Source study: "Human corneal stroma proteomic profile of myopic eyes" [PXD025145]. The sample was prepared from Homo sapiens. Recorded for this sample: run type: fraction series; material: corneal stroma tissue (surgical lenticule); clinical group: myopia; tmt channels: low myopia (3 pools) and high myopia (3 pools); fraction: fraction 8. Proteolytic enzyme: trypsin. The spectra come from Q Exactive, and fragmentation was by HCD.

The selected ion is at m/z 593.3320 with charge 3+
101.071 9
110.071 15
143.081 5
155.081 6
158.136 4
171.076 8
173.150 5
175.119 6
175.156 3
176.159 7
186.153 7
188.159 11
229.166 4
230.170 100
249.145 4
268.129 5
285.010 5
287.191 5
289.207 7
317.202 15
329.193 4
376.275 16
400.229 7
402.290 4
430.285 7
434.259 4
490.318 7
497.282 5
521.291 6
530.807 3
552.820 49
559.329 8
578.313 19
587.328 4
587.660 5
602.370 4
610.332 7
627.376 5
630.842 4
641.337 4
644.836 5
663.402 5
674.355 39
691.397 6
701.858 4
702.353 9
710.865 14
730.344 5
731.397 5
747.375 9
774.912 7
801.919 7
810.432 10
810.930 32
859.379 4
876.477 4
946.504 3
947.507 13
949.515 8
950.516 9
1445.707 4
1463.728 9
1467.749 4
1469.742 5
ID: no reliable match
Observed mass: 1776.974 Da